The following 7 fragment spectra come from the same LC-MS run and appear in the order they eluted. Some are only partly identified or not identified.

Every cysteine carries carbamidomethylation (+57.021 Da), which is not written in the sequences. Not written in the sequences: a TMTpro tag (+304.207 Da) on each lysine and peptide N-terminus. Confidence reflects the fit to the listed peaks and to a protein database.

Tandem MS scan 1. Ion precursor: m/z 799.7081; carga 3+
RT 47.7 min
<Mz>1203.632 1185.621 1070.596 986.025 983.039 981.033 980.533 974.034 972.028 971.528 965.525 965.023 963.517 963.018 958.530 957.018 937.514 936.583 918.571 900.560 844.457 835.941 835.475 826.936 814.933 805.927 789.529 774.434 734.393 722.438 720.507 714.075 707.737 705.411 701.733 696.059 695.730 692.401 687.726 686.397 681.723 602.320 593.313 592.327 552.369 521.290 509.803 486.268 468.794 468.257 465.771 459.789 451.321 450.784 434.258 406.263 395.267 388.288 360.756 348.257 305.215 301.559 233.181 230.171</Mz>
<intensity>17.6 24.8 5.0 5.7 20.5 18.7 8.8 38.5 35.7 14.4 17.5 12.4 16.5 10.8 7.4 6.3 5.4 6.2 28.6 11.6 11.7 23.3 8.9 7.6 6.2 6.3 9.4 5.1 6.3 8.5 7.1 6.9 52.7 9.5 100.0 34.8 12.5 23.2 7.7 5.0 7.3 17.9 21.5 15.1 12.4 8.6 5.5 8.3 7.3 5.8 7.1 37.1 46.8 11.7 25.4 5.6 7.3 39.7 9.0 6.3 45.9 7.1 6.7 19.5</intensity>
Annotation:
mz,ion
451.321,y1 +K
720.507,y3 +LR
360.756,y3 2+
434.258,b1 +E
521.290,b2 +S
592.327,b3 +A
705.411,b4 +L
789.529,y4-H3PO4
395.267,y4-H3PO4 2+
918.571,y5-H3PO4
459.789,y5-H3PO4 2+
774.434,b5-H3PO4
465.771,b6-H3PO4 2+
406.263,a1
305.215,whole tag
Leading candidate: ESALS(ph)RAS(ph)DES(ph)LRK
Confidence: doubtful

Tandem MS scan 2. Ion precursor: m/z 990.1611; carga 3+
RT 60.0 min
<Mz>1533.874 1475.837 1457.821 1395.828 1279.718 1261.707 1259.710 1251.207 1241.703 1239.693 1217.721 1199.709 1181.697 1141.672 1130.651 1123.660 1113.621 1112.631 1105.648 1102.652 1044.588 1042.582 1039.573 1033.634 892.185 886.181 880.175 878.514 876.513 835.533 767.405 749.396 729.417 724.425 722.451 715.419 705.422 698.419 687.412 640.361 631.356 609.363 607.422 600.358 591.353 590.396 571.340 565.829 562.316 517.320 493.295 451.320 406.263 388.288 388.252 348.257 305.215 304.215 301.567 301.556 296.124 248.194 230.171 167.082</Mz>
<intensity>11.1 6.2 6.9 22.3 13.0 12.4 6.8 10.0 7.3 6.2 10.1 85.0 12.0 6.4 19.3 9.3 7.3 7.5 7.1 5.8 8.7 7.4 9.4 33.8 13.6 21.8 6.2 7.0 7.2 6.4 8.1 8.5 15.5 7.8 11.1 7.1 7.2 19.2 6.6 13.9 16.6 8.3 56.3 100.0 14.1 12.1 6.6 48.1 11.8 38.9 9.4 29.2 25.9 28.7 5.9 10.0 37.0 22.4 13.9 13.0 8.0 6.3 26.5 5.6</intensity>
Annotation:
mz,ion
451.320,y1 +K
607.422,y2 +R
304.215,y2 2+
722.451,y3 +D
835.533,y4 +L
1033.634,y6 +PT
517.320,y6 2+
406.263,b1 +T
493.295,b2 +S
1141.672,b5 +SKE
571.340,b5 2+
590.396,y2-NH3
705.422,y3-NH3
1102.652,y7-H3PO4
1199.709,y8-H3PO4
600.358,y8-H3PO4 2+
1395.828,y10-H3PO4
698.419,y10-H3PO4 2+
562.316,b3-H2O
1123.660,b5-H2O
305.215,whole tag
Leading candidate: TSSKES(ph)S(ph)PVPS(ph)PTLDRK
Confidence: fairly confident
Modified residues: phosphorylation on S6, phosphorylation on S7 and phosphorylation on S11

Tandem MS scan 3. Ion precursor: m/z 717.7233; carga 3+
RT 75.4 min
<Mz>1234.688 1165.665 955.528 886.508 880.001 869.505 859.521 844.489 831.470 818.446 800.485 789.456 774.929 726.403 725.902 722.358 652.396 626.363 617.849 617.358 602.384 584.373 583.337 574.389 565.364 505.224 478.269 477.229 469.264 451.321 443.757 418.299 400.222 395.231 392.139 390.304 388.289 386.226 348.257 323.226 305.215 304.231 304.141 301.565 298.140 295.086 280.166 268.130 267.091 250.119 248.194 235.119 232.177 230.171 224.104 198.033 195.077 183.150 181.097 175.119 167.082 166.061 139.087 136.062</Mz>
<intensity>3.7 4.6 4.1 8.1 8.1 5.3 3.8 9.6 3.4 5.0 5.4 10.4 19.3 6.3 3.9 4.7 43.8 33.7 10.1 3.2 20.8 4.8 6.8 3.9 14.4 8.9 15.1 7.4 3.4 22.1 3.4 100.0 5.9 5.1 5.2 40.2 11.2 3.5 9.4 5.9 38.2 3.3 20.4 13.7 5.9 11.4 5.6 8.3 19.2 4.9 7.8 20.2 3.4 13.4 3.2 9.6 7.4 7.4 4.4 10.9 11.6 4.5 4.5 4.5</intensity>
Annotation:
mz,ion
451.321,y1 +K
565.364,y2 +N
652.396,y3 +S
789.456,y4 +H
395.231,y4 2+
886.508,y5 +P
443.757,y5 2+
418.299,b1 +L
602.384,b3 +PS
800.485,b5 +PT
386.226,y4-H2O 2+
955.528,y6-H3PO4
478.269,y6-H3PO4 2+
1165.665,y8-H3PO4
583.337,y8-H3PO4 2+
725.902,y11-H3PO4 2+
584.373,b3-H2O
869.505,b6-H2O
390.304,a1
574.389,a3
235.119,PH internal
305.215,whole tag
726.403,y11-H3PO4 2+ M+1
Leading candidate: LPSPTSPLS(ph)PHSNK as its M+1 isotope
Confidence: confident
Modified residues: phosphorylation on S9

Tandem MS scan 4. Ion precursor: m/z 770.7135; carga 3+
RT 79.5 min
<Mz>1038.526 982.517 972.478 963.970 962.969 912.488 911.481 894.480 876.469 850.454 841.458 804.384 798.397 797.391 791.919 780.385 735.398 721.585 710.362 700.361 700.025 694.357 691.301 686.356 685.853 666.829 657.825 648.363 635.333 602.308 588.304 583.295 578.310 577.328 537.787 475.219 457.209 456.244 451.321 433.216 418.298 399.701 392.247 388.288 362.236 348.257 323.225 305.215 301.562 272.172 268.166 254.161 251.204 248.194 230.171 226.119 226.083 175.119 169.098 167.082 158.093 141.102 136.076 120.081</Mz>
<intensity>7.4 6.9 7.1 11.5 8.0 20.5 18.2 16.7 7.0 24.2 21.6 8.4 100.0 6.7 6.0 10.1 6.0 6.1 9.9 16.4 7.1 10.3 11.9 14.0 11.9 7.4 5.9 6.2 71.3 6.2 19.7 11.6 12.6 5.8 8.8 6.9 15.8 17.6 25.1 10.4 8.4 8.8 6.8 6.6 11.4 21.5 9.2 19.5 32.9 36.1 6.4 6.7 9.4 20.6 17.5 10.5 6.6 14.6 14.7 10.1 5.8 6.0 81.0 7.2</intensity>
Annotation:
mz,ion
175.119,y1 +R
272.172,y2 +P
912.488,y9
362.236,b1 +G
578.310,b3 +SE
635.333,b4 +G
798.397,b5 +Y
911.481,b6 +L
982.517,b7 +A
158.093,y1-NH3
254.161,y2-H2O
894.480,y9-H2O
780.385,b5-H2O
141.102,PA-CO internal
169.098,PA internal
268.166,PAV internal
136.076,imm Y
305.215,whole tag
Leading candidate: GSEGYLAAT(ph)YPAVGQTSPR as its M+1 isotope
Confidence: tentative
Alternatives: GSEGYLAATY(ph)PAVGQTSPR as its M+1 isotope - doubtful; GSEGYLAATYPAVGQTS(ph)PR as its M+1 isotope - doubtful
The site of the modification is ambiguous.

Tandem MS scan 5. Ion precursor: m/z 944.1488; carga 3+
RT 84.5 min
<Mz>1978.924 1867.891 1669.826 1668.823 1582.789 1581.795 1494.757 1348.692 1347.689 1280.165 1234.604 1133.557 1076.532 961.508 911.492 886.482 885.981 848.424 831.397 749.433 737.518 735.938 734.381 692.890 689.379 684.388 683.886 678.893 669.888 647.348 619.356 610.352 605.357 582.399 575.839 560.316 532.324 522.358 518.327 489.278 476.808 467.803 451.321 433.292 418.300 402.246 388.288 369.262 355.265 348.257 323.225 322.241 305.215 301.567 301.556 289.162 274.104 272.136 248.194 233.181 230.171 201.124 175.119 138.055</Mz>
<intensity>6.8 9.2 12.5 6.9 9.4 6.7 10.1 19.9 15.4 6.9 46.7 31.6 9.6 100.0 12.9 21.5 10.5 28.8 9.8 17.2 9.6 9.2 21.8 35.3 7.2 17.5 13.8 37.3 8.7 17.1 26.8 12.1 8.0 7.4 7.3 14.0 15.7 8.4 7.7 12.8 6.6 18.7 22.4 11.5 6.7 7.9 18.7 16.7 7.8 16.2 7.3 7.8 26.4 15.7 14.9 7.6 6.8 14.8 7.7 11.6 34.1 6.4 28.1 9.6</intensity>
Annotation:
mz,ion
175.119,y1 +R
289.162,y2 +N
402.246,y3 +L
489.278,y4 +S
560.316,y5 +A
647.348,y6 +S
734.381,y7 +S
848.424,y8 +N
961.508,y9 +I
1076.532,y10 +D
1133.557,y11 +G
1234.604,y12 +T
1347.689,y13 +I
1494.757,y14 +F
1581.795,y15 +S
1668.823,y16 +S
737.518,b1 +K
369.262,b1 2+
433.292,b2 2+ +Q
272.136,y2-NH3
831.397,y8-NH3
467.803,b3-H3PO4 2+
532.324,b4-H3PO4 2+
575.839,b5-H3PO4 2+
619.356,b6-H3PO4 2+
692.890,b7-H3PO4 2+
749.433,b8-H3PO4 2+
885.981,b11-H3PO4 2+
201.124,SL internal
274.104,TGD internal
305.215,whole tag
886.482,b11-H3PO4 2+ M+1
1348.692,y13 M+1
1582.789,y15 M+1
1669.826,y16 M+1
Leading candidate: KQS(ph)ESSFITGDINSSASLNR as its M+1 isotope
Confidence: confident
Modified residues: phosphorylation on S3

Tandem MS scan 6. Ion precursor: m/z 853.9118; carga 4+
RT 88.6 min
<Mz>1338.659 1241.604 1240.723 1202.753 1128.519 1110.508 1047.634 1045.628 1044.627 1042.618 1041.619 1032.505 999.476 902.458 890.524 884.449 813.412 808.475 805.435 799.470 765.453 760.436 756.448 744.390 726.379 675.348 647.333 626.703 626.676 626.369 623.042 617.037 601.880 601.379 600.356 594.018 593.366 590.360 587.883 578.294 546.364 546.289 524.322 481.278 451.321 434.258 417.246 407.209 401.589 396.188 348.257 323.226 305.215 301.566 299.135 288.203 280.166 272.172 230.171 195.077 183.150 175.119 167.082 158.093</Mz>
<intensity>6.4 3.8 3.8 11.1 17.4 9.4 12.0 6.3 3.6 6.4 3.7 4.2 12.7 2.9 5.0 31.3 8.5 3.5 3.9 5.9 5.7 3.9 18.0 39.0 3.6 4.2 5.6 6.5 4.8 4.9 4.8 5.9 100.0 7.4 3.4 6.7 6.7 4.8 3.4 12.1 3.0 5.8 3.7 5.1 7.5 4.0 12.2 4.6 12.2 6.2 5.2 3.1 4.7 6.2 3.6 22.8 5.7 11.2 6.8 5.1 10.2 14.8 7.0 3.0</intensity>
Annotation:
mz,ion
451.321,y1 +K
726.379,y3 +DC
813.412,y4 +S
407.209,y4 2+
884.449,y5 +A
1110.508,b14 2+
305.215,whole tag
Leading candidate: SIT(ph)NTT(ph)VCTKCGGAGHIASDCK as its M+2 isotope
Confidence: doubtful
Alternatives: SIT(ph)NT(ph)TVCTKCGGAGHIASDCK as its M+2 isotope - doubtful; SITNT(ph)T(ph)VCTKCGGAGHIASDCK as its M+2 isotope - doubtful; SITNT(ph)TVCT(ph)KCGGAGHIASDCK as its M+2 isotope - doubtful
The site of the modification is ambiguous.

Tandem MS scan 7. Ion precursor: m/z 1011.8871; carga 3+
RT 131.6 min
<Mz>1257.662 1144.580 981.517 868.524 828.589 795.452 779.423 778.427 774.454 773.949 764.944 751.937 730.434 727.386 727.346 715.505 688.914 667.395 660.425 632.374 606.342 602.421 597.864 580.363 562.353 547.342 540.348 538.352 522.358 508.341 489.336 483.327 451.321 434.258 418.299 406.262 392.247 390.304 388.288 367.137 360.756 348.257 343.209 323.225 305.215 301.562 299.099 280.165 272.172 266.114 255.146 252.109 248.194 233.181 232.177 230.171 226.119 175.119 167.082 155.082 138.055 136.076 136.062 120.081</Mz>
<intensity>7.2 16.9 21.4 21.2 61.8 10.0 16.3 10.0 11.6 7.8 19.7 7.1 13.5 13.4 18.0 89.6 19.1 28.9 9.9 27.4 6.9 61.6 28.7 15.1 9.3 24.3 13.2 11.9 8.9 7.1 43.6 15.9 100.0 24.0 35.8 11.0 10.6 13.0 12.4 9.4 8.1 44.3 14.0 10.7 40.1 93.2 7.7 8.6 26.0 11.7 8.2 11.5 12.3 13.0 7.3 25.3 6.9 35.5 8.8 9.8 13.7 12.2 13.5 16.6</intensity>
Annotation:
mz,ion
451.321,y1 +K
580.363,y2 +E
667.395,y3 +S
795.452,y4 +Q
981.517,y6 +GE
1144.580,y7 +Y
1257.662,y8 +I
418.299,b1 +L
489.336,b2 +A
602.421,b3 +L
715.505,b4 +L
828.589,b5 +I
483.327,b6 2+ +H
540.348,b7 2+ +N
597.864,b8 2+ +D
562.353,y2-H2O
778.427,y4-NH3
632.374,b9-H3PO4 2+
688.914,b10-H3PO4 2+
779.423,b11-H2O 2+
390.304,a1
252.109,HN internal
367.137,HND internal
136.076,imm Y
305.215,whole tag
Leading candidate: LALLIHNDS(ph)LTSLIYGEQSEK as its M+1 isotope
Confidence: confident
Modified residues: phosphorylation on S9

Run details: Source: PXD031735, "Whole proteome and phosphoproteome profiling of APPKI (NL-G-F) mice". The biological source of the sample is Mus musculus. Sample conditions: material: brain. Enzyme used for proteolysis: trypsin. Mass spectrometer: Q Exactive HF. Fragmentation method: HCD.